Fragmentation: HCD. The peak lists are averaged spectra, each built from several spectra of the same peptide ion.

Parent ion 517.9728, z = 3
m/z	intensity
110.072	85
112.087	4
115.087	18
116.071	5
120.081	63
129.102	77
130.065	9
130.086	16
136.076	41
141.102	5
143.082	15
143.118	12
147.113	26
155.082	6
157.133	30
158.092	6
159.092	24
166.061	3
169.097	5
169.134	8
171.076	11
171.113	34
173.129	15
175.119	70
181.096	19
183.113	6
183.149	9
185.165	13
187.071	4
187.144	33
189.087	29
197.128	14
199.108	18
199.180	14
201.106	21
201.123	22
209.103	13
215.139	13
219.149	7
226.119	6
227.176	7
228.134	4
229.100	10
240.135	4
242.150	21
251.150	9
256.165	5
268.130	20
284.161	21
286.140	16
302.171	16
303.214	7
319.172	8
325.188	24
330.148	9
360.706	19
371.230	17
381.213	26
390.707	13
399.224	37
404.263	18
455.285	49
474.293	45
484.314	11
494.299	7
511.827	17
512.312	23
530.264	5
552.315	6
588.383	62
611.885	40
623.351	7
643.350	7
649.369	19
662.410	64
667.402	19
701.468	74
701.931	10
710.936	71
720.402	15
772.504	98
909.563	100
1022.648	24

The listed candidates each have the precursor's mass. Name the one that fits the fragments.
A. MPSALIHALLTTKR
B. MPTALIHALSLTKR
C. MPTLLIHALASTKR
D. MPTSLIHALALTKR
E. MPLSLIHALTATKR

Option D. The matched b and y ions number 6 for A, 8 for B, 8 for C, 18 for D and 6 for E.

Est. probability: 99%
Fragment ions:
ion	m/z
y1 +R	175.119
y2 +K	303.214
y3 +T	404.263
y5 +AL	588.383
y6 +L	701.468
y7 +A	772.504
y8 +H	909.563
y8^2+	455.285
y9 +I	1022.648
y9^2+	511.827
y11^2+ +SL	611.885
y12^2+ +T	662.410
y13^2+ +P	710.936
y13^3+	474.293
b2 +MP	229.100
b3 +T	330.148
b5 +SL	530.264
b6 +I	643.350
b7^2+ +H	390.707
y1-NH3	158.092
y13-H2O^2+	701.931
a2	201.106
internal-TS-H2O	171.076
internal-PT-CO	171.113
internal-SL-CO	173.129
internal-PT-H2O	181.096
internal-SL-H2O	183.113
internal-LT-CO	187.144
internal-TS	189.087
internal-LT-H2O	197.128
internal-PT	199.108
internal-LI-CO	199.180
internal-SL	201.123
internal-HA	209.103
internal-LT	215.139
internal-LI	227.176
internal-IH	251.150
internal-ALA	256.165
internal-PTS-H2O	268.130
internal-TSL-H2O	284.161
internal-PTS	286.140
internal-TSL	302.171
internal-PTSL	399.224
internal-PTSLI	512.312
internal-PTSLIH	649.369
immonium H	110.072
immonium R-NH3	112.087